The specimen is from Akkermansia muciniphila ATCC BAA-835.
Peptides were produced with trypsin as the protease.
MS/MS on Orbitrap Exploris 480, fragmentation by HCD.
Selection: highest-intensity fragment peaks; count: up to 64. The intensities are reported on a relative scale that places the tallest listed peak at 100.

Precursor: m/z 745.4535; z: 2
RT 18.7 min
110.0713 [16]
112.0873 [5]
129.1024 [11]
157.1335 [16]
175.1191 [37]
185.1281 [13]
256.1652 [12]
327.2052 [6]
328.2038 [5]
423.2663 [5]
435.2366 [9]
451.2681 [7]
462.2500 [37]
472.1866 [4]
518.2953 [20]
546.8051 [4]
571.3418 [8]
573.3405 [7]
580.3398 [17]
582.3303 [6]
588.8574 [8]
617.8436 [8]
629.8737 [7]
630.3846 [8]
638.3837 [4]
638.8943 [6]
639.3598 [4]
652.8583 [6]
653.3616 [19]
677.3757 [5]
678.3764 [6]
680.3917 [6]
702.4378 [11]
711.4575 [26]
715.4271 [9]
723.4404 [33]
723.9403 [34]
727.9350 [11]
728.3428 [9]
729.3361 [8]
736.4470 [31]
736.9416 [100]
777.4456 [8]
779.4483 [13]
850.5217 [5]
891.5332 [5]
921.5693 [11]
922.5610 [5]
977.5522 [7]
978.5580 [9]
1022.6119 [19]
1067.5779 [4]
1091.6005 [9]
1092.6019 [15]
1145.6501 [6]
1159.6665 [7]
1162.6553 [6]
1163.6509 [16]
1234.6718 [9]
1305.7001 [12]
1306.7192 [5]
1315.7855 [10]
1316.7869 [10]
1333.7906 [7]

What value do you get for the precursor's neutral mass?
1488.892 Da, from (m/z − 1.00728) × 2.

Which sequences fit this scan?
ITVHTARPGLVIGR
Confidence: high

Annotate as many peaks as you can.
m/z 110.0713: imm H
m/z 112.0873: imm R-NH3
m/z 175.1191: y1
m/z 328.2038: y3-NH3
m/z 451.2681: b4
m/z 573.3405: b11 2+
m/z 580.3398: y11-NH3 2+
m/z 588.8574: y11 2+
m/z 629.8737: b12 2+
m/z 638.3837: y12 2+
m/z 680.3917: y13-NH3 2+
m/z 711.4575: y7
m/z 736.4470: precursor-H2O 2+
m/z 736.9416: precursor-NH3 2+
m/z 779.4483: b7
m/z 850.5217: y8-NH3
m/z 921.5693: y9-NH3
m/z 1022.6119: y10-NH3
m/z 1159.6665: y11-NH3
m/z 1315.7855: b13
m/z 1316.7869: b13 13C
Probably co-isolated: AIAAANSLVNKPYR, charge 2, m/z 744.42; its peaks: b2 185.1281, b3 256.1652, b4 327.2052, y3 435.2366, y5 677.3757